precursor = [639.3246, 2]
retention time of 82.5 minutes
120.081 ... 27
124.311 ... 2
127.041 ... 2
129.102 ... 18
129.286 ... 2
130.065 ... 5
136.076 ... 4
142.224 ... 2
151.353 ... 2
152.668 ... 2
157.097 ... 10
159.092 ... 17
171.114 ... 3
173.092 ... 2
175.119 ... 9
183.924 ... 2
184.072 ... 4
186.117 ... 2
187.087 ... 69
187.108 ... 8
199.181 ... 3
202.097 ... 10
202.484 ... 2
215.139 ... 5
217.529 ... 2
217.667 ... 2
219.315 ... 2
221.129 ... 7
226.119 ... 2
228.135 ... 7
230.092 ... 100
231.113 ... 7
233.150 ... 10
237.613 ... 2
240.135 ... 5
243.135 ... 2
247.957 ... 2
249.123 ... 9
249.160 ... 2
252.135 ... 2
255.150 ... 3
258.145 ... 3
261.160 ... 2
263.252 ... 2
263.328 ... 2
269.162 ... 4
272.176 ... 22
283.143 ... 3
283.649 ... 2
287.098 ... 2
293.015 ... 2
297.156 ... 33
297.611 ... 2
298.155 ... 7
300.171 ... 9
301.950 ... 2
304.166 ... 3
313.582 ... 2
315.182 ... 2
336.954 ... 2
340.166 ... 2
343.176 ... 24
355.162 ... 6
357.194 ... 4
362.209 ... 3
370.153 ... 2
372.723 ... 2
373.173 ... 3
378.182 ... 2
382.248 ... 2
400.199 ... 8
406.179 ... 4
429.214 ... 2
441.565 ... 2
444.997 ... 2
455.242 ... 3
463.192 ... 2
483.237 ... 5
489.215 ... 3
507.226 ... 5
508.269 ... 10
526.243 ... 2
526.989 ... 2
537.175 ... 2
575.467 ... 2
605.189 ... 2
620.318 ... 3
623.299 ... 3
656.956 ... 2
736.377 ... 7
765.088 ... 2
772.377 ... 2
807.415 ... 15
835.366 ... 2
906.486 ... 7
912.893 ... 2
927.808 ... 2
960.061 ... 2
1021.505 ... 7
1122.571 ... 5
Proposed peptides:
1. (+42.01)-ITDVALDFWR: probable, 90%
Taxon: Homo sapiens; Measured neutral mass: 1276.635 Da; Residues the ladder does not order: F8-W9
Assigned peaks:
| m/z | ion |
|---|---|
| 175.12 | y1+ |
| 508.27 | y3+ |
| 623.30 | y4+ |
| 736.38 | y5+ |
| 807.42 | y6+ |
| 906.49 | y7+ |
| 1021.51 | y8+ |
| 1122.57 | y9+ |
| 120.08 | imm F |
| 159.09 | imm W |

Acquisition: The sample was sourced from Homo sapiens. Sample details: clinical group: histologically normal; time: adult; material: monocytes; extract: basic reversed-phase peptide fractionation; method: basic reversed-phase fractionation, LTQ Orbitrap Elite; fraction: 04. Enzymatic digestion was performed using trypsin. Ion dissociation was performed by HCD.